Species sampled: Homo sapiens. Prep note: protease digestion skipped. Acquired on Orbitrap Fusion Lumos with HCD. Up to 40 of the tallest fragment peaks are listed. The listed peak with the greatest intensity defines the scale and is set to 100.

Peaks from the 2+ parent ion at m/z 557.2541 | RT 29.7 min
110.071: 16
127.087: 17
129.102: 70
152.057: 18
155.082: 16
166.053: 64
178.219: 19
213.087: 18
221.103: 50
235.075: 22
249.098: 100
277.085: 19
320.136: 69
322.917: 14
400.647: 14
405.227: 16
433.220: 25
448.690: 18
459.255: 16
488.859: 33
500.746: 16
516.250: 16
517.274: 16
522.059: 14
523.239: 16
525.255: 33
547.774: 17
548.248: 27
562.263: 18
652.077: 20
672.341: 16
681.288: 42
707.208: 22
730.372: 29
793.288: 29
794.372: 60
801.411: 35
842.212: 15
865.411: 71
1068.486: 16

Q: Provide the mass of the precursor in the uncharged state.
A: The neutral mass is 1112.494 Da, from (m/z − 1.00728) × 2.

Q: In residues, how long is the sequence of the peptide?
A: 9 residues in total.

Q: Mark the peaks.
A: y1 166.053, y5 681.288, y6 794.372, y7 865.411, b2 249.098, b3 320.136, b4 433.220, b5 562.263, y6-CH4SO 730.372, y7-CH4SO 801.411, a2 221.103, a4 405.227, p-CH4SO^2 525.255, p-H2O^2 548.248, imm(H) 110.071

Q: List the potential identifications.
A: (pyro)-QHALERETM(ox)
Confidence: near certain
Alternative assignments: n/a

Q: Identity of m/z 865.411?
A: The signal at m/z 865.411 corresponds to y7, namely the last 7 residues (ALERETM), charge 1+.